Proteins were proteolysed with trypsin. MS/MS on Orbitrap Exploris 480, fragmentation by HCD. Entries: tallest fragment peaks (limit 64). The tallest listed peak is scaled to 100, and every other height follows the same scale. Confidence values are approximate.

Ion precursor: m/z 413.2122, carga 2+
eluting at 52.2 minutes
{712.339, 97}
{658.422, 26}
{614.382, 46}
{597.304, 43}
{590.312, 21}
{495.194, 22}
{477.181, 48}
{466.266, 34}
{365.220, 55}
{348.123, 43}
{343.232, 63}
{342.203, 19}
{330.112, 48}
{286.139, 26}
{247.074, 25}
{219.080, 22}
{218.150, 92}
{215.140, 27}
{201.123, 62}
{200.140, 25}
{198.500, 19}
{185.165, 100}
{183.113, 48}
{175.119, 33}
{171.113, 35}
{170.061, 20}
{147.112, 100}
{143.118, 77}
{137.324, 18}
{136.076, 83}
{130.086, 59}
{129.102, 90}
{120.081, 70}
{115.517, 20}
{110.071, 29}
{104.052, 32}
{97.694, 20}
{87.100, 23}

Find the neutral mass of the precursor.
Neutral mass: 824.410 Da; formula: (m/z − 1.00728) × 2.

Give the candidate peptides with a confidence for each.
IDMTFAK
Probability: 0.99

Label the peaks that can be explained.
104.052 → M immonium
120.081 → F immonium
129.102 → y(1)-H2O
130.086 → y(1)-NH3
147.112 → y(1)
200.140 → y(2)-H2O
201.123 → a(2)
218.150 → y(2)
330.112 → int(DMT-H2O)
348.123 → int(DMT)
365.220 → y(3)
466.266 → y(4)
495.194 → int(DMTF)
597.304 → y(5)
712.339 → y(6)

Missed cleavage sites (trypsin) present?
None were missed.

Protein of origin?
Type II secretion system protein E (gspE, Q1LHW1), residues 319 to 325.